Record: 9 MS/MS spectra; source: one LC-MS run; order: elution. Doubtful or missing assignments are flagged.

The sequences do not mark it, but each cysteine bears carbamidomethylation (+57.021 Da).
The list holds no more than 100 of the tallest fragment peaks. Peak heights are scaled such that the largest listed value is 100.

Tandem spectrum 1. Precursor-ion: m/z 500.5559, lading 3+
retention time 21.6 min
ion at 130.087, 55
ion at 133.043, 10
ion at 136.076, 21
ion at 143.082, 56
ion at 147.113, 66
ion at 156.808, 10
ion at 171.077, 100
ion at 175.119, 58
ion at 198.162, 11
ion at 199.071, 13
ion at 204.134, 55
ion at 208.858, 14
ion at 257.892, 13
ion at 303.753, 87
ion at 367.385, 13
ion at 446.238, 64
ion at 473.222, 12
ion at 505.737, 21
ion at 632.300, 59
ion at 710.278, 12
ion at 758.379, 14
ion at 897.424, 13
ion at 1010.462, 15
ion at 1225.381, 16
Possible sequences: {"GDP[Oxidation]GFP[Oxidation]GAHGEP[Oxidation]GTR": "35%"}
Marked peaks:
y1 175.12
y4 446.24
y6 632.30
y9 897.42
y10 1010.46
y10++ 505.74

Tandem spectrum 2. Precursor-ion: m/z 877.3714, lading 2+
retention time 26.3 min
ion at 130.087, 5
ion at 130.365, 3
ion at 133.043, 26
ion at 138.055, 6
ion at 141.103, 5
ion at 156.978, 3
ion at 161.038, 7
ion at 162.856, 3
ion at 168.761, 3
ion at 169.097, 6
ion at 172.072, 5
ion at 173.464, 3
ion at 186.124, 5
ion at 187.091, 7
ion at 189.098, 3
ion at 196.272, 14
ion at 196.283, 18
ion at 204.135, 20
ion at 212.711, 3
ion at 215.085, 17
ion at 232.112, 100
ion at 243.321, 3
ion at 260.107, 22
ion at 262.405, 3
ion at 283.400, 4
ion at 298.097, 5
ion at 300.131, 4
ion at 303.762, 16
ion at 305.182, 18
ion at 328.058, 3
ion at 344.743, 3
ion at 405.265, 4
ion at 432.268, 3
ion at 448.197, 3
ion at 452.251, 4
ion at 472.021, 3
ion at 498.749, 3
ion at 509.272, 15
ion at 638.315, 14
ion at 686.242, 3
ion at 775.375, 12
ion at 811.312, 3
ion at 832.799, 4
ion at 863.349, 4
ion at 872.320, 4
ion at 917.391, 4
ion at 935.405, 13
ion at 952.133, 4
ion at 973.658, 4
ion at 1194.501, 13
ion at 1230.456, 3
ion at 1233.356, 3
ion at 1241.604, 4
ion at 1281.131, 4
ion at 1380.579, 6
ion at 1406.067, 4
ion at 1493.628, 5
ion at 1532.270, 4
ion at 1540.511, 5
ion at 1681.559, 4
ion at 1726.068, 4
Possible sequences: {"CVNGQCVCHEGFTGK via the M+1 peak": "99%"}
Theoretical neutral mass: 1751.7178 Da
Marked peaks:
y2 204.14
y3 305.18
y4 452.25
y5 509.27
y6 638.32
y7 775.38
y8 935.41
y10 1194.50
y13 1493.63
b2 260.11
y1-NH3 130.09
y2-H2O 186.12
y8-H2O 917.39
a1 133.04
a2 232.11
internal NG 172.07
internal CH 298.10
internal NGQ 300.13

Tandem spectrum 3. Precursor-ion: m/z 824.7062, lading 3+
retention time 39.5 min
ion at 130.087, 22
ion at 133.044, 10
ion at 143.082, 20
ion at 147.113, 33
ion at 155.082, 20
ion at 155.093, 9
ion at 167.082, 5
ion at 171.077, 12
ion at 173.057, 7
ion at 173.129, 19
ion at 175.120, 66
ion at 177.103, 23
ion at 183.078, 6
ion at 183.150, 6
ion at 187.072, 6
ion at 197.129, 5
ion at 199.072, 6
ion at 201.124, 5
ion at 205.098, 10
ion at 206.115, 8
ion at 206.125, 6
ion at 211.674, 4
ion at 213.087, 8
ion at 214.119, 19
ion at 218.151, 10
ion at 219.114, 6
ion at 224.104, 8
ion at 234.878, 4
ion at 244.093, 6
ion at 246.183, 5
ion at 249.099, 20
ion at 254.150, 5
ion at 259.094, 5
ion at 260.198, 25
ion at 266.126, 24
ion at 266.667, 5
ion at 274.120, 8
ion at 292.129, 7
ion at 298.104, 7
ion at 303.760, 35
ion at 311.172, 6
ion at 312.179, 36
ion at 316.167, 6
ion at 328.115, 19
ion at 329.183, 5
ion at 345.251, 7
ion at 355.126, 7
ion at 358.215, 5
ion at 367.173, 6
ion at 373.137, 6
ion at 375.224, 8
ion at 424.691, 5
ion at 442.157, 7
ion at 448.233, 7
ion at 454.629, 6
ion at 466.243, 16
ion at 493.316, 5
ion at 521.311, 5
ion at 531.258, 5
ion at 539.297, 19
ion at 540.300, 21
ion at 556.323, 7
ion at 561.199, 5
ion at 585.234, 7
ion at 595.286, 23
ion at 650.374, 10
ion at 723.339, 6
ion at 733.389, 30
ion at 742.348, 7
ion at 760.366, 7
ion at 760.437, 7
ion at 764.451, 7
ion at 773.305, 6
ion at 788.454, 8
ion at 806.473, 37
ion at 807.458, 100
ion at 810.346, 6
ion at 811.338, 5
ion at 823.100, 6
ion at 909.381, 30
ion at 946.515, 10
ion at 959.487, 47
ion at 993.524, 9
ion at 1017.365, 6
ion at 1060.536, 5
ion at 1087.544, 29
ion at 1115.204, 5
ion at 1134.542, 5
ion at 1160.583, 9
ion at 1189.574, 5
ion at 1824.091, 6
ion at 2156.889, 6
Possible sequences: {"HQTVEQNTDGCNPDDWAKDLK via the M+1 peak": "98%"}
Theoretical neutral mass: 2470.0819 Da
Marked peaks:
y1 147.11
y2 260.20
y3 375.22
y6 760.44
y9 1087.54
b2 266.13
b3 367.17
b4 466.24
b5 595.29
b6 723.34
y1-NH3 130.09
b2-NH3 249.10
b4-H2O 448.23
Imm-C(cam) 133.04

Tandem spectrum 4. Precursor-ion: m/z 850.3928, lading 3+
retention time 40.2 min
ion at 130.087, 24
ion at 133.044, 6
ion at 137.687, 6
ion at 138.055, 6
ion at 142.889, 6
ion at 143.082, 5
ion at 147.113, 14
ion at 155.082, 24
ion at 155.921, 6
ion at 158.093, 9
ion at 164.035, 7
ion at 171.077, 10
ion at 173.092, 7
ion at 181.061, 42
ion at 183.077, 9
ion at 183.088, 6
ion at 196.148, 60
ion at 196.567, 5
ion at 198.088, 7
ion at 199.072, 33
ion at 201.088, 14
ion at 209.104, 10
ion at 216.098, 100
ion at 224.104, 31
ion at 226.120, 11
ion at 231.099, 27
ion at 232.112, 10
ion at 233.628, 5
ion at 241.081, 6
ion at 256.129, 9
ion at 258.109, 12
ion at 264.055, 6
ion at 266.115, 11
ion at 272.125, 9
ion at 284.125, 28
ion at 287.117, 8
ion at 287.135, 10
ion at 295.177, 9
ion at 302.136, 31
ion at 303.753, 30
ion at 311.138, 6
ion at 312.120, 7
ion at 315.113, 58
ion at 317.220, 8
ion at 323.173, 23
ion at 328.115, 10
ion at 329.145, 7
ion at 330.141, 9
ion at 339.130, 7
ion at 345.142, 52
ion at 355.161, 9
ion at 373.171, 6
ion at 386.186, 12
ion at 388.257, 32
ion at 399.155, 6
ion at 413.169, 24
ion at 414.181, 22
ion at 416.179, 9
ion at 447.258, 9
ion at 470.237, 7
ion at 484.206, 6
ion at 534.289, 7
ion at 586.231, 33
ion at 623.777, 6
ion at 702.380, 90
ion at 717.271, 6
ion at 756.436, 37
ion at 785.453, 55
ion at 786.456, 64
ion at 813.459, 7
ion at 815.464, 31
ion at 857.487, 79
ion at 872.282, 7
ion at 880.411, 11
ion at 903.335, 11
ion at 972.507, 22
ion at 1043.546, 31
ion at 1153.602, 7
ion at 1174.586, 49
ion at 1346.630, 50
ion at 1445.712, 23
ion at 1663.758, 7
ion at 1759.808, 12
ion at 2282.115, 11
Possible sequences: {"SQEATEAAPGCVGDMADTPRDAGLK via the M+2 peak": "99%"}
Theoretical neutral mass: 2546.1377 Da
Marked peaks:
y1 147.11
y3 317.22
y4 388.26
y7 756.44
y8 857.49
y9 972.51
y10 1043.55
y11 1174.59
y13 1346.63
y14 1445.71
y17 1759.81
y17++ 880.41
b2 216.10
b3 345.14
b4 416.18
y1-NH3 130.09
b2-H2O 198.09
b2-NH3 199.07
b3-NH3 328.12
b4-NH3 399.16
internal APG 226.12
internal EAA 272.13
internal EAT-H2O 284.13
internal EAT 302.14
internal QEA-H2O 311.14
internal PGC 315.11
internal QEA 329.15
internal ATEA 373.17
internal PGCV 414.18
internal DTPR 470.24
internal PGCVGD 586.23
Imm-C(cam) 133.04

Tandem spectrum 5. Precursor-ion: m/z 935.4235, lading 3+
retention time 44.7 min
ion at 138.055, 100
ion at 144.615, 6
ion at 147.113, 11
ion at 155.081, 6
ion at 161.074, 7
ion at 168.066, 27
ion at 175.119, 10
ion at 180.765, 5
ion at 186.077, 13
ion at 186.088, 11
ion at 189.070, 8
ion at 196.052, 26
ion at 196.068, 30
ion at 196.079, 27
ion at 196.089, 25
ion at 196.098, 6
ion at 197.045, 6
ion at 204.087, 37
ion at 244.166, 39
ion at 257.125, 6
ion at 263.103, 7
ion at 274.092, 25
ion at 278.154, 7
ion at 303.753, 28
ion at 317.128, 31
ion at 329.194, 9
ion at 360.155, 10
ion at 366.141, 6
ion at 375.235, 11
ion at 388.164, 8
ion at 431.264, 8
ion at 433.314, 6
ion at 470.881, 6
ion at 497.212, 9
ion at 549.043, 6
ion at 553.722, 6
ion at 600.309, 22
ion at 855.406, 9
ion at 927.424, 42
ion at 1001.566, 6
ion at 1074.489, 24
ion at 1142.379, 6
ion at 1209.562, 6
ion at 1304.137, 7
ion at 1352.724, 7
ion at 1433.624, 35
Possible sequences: {"MGQAGSTISNSHAQPFDFPDDNQNPK via the M+1 peak": "90%"}
Theoretical neutral mass: 2802.2304 Da
Marked peaks:
y1 147.11
y2 244.17
y5 600.31
y8 927.42
y9 1074.49
y12 1433.62
b2 189.07
b3 317.13
b4 388.16
a2 161.07
internal GQA 257.13
internal PFD 360.16

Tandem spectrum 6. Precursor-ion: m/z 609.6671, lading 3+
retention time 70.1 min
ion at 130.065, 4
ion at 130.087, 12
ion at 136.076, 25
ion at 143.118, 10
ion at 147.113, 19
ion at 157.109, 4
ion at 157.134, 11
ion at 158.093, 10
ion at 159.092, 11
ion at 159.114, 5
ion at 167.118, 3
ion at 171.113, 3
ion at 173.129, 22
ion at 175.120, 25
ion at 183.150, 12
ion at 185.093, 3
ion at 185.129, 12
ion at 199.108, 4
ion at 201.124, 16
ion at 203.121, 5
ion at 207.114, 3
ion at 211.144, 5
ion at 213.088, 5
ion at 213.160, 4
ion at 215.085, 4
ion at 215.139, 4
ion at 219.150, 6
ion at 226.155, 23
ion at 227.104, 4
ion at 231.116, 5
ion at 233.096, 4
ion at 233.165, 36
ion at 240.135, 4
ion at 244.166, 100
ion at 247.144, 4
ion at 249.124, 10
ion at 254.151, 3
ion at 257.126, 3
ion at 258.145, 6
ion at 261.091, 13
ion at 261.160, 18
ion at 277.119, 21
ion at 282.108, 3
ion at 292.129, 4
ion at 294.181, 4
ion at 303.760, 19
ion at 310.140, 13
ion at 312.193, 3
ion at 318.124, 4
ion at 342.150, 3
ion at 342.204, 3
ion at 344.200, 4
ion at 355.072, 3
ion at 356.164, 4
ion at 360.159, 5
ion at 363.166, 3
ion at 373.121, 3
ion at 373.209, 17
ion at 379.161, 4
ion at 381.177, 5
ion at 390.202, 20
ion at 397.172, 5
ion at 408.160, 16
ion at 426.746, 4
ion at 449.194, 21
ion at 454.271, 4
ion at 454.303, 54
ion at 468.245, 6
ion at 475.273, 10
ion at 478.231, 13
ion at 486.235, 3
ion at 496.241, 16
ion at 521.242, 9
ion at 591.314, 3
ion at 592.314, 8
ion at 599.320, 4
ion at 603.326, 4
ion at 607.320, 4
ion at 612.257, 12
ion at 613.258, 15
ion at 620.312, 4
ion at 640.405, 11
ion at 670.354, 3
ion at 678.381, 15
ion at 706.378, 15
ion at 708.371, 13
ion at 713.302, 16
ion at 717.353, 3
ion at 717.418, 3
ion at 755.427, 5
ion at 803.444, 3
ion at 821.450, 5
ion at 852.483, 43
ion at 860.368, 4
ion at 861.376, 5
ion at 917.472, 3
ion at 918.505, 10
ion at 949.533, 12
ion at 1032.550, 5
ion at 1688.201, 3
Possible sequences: {"LFEMVLGSPPDSVPLPK via the M+1 peak": "99%"}
Theoretical neutral mass: 1824.9696 Da
Marked peaks:
y1 147.11
y2 244.17
y4 454.30
y6 640.41
y7 755.43
y8 852.48
y8++ 426.75
y9 949.53
y9++ 475.27
b2 261.16
b3 390.20
b4 521.24
b5 620.31
y1-NH3 130.09
y2-H2O 226.16
y6-NH3++ 312.19
a2 233.17
a5 592.31
prec-H2O+++ 603.33
internal LGS-H2O 240.14
internal LGS 258.15
internal PPD 310.14
internal EMV-H2O 342.15
internal MVL 344.20
internal EMV 360.16
internal SPPD 397.17
internal FEM 408.16
internal PPDSV 496.24

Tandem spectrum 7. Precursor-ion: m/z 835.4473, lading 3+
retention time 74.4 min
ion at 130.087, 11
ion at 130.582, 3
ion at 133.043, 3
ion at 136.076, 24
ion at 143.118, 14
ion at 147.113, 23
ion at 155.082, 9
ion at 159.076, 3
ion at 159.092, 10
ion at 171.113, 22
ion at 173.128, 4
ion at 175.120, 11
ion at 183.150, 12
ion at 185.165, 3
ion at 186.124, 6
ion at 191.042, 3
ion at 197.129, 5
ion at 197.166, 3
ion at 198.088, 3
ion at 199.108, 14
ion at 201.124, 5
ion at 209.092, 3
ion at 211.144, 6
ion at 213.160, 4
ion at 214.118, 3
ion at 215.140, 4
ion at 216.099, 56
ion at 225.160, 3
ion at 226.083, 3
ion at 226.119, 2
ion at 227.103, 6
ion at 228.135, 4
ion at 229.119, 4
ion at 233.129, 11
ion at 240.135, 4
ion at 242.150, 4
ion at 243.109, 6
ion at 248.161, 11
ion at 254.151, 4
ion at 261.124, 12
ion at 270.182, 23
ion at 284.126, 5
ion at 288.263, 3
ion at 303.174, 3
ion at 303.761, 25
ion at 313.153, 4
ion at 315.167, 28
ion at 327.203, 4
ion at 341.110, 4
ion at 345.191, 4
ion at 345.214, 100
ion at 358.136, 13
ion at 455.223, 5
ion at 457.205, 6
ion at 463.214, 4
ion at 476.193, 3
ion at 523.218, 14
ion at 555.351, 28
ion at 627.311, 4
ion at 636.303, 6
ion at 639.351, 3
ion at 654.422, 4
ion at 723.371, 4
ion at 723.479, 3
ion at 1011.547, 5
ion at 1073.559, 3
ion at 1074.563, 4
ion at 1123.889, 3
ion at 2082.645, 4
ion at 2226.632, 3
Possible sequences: {"TNVLSAATPYFDLVNQDVPIPTK via the M+1 peak": "90%"}
Theoretical neutral mass: 2502.3006 Da
Marked peaks:
y1 147.11
y2 248.16
y3 345.21
y5 555.35
y6 654.42
y9 1011.55
b2 216.10
b3 315.17
y1-NH3 130.09
y3-H2O 327.20
b2-H2O 198.09
b7-H2O 639.35
internal SA 159.08
internal TP-CO 171.11
internal LS-CO 173.13
internal PI-CO 183.15
internal VL-CO 185.17
internal NV-CO 186.12
internal VP 197.13
internal TP 199.11
internal LS 201.12
internal PI 211.14
internal VL 213.16
internal NV 214.12
internal DL 229.12
internal PY-CO 233.13
internal NQ 243.11
internal PY 261.12
internal NQD 358.14
internal VNQD 457.21
internal PYFD 523.22
internal PYFDL 636.30
Imm-Y 136.08

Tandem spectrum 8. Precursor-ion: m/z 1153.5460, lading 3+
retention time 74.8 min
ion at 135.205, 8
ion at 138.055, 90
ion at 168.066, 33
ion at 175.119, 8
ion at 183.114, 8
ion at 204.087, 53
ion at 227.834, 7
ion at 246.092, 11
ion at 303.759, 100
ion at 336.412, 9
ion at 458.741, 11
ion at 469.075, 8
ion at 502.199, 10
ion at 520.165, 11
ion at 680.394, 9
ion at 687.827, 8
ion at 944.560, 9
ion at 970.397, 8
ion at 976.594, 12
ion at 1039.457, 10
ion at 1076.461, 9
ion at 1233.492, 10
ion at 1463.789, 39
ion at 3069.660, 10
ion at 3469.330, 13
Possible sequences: {"NMNCIEMGGNPLENSGFQPGAFDGLKLNYLR via the M+2 peak": "30%", "NMNCIEMGGNPLEN[Deamidated]SGFQPGAFDGLKLNYLR via the M+1 peak": "10%", "NMNCIEMGGN[Deamidated]PLENSGFQPGAFDGLKLNYLR via the M+1 peak": "10%"}
A deamidated peptide is hard to tell from a heavier isotope of the unmodified one.
Marked peaks (top candidate):
y1 175.12
y8 976.59
y13 1463.79
b2 246.09
b4 520.17

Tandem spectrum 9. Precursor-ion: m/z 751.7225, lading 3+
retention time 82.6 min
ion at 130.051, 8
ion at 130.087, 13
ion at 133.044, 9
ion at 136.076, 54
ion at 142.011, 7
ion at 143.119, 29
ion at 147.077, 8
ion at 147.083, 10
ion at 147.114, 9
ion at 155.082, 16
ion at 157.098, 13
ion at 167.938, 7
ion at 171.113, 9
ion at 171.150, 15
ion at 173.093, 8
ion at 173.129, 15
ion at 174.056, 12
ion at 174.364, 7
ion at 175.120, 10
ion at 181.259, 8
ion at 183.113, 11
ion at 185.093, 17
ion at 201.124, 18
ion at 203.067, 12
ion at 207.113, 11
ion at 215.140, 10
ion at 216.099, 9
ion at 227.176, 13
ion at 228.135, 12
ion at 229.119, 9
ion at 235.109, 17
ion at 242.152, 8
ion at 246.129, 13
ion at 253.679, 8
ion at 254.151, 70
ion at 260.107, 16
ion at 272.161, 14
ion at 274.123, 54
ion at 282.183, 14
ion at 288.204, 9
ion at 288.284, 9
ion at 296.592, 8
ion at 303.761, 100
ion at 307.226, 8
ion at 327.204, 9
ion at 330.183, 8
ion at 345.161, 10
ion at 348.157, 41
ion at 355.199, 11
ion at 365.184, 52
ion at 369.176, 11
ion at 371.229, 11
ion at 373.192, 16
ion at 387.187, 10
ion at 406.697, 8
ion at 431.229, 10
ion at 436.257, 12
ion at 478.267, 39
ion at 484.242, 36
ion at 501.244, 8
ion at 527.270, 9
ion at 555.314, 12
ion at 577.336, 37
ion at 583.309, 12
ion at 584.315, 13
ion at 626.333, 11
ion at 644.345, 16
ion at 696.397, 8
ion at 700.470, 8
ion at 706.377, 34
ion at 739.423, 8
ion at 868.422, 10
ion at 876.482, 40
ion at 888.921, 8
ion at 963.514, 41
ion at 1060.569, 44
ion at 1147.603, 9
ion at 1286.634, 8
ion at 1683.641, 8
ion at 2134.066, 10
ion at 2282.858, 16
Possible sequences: {"ATVVCLISDFSPSGLEVIW[Dioxidation]K": "90%"}
Theoretical neutral mass: 2252.1399 Da
Marked peaks:
y1 147.11
y2 365.18
y3 478.27
y4 577.34
y5 706.38
y7 876.48
y8 963.51
y9 1060.57
y10 1147.60
b2 173.09
b3 272.16
b4 371.23
b6 644.35
y1-NH3 130.09
y2-NH3 348.16
b2-H2O 155.08
b3-H2O 254.15
b6-H2O 626.33
b7-H2O 739.42
internal PSGL 355.20
internal VCL 373.19
internal SGLE 387.19
internal VIW[Dioxidation] 431.23
internal PSGLE 484.24
internal PSGLEV 583.31
Imm-C(cam) 133.04

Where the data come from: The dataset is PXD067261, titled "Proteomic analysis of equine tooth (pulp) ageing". Sample source (organism): Equus caballus. Experimental condition: material: dental pulp of cheek tooth; extract: guanidine hydrochloride extract. Digestion protease: trypsin. Run on Q Exactive HF.